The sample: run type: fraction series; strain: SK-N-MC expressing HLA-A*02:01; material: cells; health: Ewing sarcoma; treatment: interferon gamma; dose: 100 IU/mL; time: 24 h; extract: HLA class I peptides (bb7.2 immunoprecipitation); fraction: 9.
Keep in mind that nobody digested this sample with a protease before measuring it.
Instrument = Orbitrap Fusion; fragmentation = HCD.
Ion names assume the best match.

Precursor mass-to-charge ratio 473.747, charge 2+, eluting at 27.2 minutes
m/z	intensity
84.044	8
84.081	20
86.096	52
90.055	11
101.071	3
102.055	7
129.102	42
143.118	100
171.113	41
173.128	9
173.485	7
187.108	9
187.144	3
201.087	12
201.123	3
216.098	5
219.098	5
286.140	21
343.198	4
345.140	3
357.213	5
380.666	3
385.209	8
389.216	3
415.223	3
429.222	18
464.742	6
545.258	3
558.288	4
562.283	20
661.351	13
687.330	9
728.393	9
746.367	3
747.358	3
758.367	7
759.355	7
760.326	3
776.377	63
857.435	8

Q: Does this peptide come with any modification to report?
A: No modifications to list.

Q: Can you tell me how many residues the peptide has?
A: 9 residues.

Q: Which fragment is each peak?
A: [(143.12, "a2"), (776.38, "y7"), (86.10, "imm(L/I)"), (171.11, "b2"), (286.14, "b3"), (84.08, "imm(K-17)"), (562.28, "y5"), (429.22, "b8^2"), (661.35, "y6"), (201.09, "y2-18"), (90.06, "y1"), (728.39, "b7"), (857.44, "b8"), (84.04, "imm(E-18)"), (385.21, "b4"), (102.06, "imm(E)"), (759.36, "y7-17"), (758.37, "y7-18"), (464.74, "p-18^2"), (216.10, "internal SQ"), (219.10, "y2"), (357.21, "a4"), (343.20, "internal DVK"), (545.26, "y5-17"), (345.14, "internal SQE"), (101.07, "imm(Q)")]

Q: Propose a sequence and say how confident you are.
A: GLDVKSQEA - high, 99%

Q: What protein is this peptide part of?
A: Probable ATP-dependent RNA helicase DDX27 (DDX27, Q96GQ7), residues 295 to 303.